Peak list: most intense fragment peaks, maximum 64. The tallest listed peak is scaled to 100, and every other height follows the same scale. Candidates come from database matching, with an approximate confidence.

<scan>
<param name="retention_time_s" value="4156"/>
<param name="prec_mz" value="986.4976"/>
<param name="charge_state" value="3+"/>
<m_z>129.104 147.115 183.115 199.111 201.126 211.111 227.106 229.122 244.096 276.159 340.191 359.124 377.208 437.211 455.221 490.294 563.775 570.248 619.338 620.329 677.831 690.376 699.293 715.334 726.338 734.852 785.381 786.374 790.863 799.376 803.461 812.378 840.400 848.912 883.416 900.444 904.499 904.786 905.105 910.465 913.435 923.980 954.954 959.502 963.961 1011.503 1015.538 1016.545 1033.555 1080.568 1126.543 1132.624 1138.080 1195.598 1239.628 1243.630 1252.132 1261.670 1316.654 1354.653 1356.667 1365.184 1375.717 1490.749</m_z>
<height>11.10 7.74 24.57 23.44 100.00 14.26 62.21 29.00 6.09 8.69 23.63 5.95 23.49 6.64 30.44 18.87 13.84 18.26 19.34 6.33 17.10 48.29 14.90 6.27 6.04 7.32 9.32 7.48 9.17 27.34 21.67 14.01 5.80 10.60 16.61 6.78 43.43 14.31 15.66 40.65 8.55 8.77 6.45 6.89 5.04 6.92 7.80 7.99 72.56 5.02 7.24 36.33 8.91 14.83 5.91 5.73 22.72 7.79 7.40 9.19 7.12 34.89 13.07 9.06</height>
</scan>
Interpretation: EVPELDDELAKDIDNEVETLAELTEK
Assignment confidence: secure, 99%
Modified residues: none | Elemental formula: C126H205N29O52 | Monoisotopic mass: 2956.4288 Da | Matched intensity: 77% | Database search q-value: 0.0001 | Protein: Trigger factor (tig, A0A1D2L5E3) | Position in protein: 245-270 | Organism: Brochothrix thermosphacta | Precursor neutral mass: 2956.471 Da
Assignments: 129.104 y1-H2O | 147.115 y1 | 199.111 int. PE-CO | 201.126 a2 | 211.111 b2-H2O | 227.106 int. PE | 229.122 b2 | 244.096 int. NE | 276.159 y2 | 340.191 int. PEL | 359.124 int. DNE | 377.208 y3 | 437.211 b4-H2O | 455.221 b4 | 490.294 y4 | 570.248 int. PELDD | 619.338 y5 | 677.831 b12²⁺ | 690.376 y6 | 699.293 int. PELDDE | 803.461 y7 | 840.400 b15-NH3²⁺ | 848.912 b15²⁺ | 910.465 y24³⁺ | 913.435 b16²⁺ | 923.980 y16²⁺ | 959.502 y17²⁺ | 1015.538 y9-H2O | 1016.545 y9-H2O isotope | 1033.555 y9 | 1080.568 y19²⁺ | 1132.624 y10 | 1138.080 y20²⁺ | 1195.598 y21²⁺ | 1239.628 b11 | 1243.630 y22-NH3²⁺ | 1252.132 y22²⁺ | 1261.670 y11 | 1316.654 y23²⁺ | 1354.653 b12 | 1356.667 y24-NH3²⁺ | 1365.184 y24²⁺ | 1375.717 y12 | 1490.749 y13

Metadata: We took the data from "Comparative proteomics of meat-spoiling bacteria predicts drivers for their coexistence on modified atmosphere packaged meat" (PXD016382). Recorded for this sample: material: bacterial cells; medium: meat simulation medium; time: exponential growth phase. Protease for the digest: trypsin. Setup: Q Exactive HF-X, HCD.